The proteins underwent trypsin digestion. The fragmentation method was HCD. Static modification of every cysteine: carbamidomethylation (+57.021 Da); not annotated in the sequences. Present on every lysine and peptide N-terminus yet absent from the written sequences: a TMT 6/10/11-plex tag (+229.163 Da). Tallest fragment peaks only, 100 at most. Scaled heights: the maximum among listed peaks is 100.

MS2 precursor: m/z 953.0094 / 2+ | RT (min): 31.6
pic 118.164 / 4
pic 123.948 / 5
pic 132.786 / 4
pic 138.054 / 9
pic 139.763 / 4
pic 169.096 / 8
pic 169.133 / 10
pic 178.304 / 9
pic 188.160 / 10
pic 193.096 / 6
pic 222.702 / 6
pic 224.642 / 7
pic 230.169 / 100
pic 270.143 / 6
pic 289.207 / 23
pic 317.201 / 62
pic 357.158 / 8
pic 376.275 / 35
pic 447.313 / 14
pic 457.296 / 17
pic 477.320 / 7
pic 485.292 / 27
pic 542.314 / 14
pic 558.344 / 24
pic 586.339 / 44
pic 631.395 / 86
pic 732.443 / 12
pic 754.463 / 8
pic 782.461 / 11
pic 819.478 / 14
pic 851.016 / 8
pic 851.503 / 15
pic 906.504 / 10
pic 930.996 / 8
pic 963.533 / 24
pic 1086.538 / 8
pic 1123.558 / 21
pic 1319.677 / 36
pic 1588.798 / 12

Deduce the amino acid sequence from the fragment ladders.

The precursor has m/z 953.0094 and charge 2+, which gives a neutral mass of 1904.004 Da.

y-ion series, C-terminus onward, starting at 19.018 (water plus a proton):
y1 376.275: +357.257 = K(+229.16)
y2 447.313: +71.038 = A
y4 631.395: +184.082 = a mass that would fit P + S
y5 732.443: +101.048 = T
y6 819.478: +87.035 = S
y7 906.504: +87.026 = S
y8 963.533: +57.029 = G
y9 1123.558: +160.025 = C(+57.02)
y11 1319.677: +196.119 = a mass that would fit P + V
Spacing between the final y ion and MH+: 585.33 = a gap that this step does not resolve

From the N-terminus, the b series, with one proton (1.007) as its origin:
b1 317.201: +316.194 = S with the terminal +229.16
b3 485.292: +168.091 = a mass that would fit A + P
b4 586.339: +101.047 = T
b6 782.461: +196.122 = a mass that would fit P + V
b 1086.538: +304.077 = a gap that this step does not resolve

From these steps alone: S<168.091>T<196.122>CGSST<184.082>AK.

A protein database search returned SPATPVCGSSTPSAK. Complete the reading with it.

168.091 = PA (calculated 168.090)
196.122 = PV (calculated 196.121)
184.082 = PS (calculated 184.085)
The whole peptide comes to 1904.008 Da, against 1904.004 measured.

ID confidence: firm
Peak labels:
int. PA	169.096
tag ion	230.169
int. PAT	270.143
a1	289.207
b1	317.201
int. PVC	357.158
y1	376.275
y2	447.313
a3	457.296
b3	485.292
a4	558.344
b4	586.339
y4	631.395
y5	732.443
a6	754.463
b6	782.461
y6	819.478
y7	906.504
y8	963.533
b9	1086.538
y9	1123.558
y11	1319.677